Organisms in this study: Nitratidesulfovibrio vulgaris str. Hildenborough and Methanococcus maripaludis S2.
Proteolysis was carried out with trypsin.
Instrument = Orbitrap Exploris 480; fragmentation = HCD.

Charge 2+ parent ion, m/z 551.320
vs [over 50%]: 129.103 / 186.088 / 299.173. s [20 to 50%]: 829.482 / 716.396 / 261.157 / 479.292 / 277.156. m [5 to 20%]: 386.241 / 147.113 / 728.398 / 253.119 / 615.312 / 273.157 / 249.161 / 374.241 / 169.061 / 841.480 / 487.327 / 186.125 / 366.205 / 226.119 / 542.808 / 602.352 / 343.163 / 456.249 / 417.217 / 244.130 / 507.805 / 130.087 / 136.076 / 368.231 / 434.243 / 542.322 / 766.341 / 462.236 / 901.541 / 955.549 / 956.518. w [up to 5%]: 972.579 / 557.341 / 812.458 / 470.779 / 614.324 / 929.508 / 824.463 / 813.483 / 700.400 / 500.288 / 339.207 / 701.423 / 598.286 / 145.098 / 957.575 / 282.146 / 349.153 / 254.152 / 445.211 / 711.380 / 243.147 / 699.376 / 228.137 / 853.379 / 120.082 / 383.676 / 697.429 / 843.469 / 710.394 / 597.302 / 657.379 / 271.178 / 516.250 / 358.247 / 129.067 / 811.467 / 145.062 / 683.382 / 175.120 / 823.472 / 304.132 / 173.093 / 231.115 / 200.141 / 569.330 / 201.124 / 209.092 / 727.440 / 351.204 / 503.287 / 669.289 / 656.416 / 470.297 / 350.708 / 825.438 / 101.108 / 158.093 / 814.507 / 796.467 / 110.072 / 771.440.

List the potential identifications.
SGKINDLLNK
Confidence: 99%

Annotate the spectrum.
- 147.113: y(1)
- 261.157: y(2)
- 374.241: y(3)
- 487.327: y(4)
- 602.352: y(5)
- 716.396: y(6)
- 829.482: y(7)
- 957.575: y(8)
- 479.292: y(8)(2+)
- 507.805: y(9)(2+)
- 145.062: b(2)
- 273.157: b(3)
- 386.241: b(4)
- 500.288: b(5)
- 615.312: b(6)
- 728.398: b(7)
- 841.480: b(8)
- 129.103: y(1)-18
- 130.087: y(1)-17
- 243.147: y(2)-18
- 244.130: y(2)-17
- 470.297: y(4)-17
- 699.376: y(6)-17
- 811.467: y(7)-18
- 812.458: y(7)-17
- 470.779: y(8)-17(2+)
- 368.231: b(4)-18
- 597.302: b(6)-18
- 598.286: b(6)-17
- 823.472: b(8)-18
- 358.247: a(4)
- 700.400: a(7)
- 813.483: a(8)
- 542.808: p-17(2+)
- 343.163: internal IND
- 456.249: internal INDL
- 101.108: immonium K

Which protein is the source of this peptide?
Large ribosomal subunit protein uL30 (rpl30, Q6LXD2, Methanococcus maripaludis), residues 143 to 152.

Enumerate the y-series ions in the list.
y1, y2, y3, y4, y5, y6, y7, y8 and y9.

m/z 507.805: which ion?
m/z 507.805 is labelled y(9)(2+), which refers to the last 9 residues (GKINDLLNK), charge 2+.

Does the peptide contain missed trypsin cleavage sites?
Missed cleavages: 1; C-terminal to K3.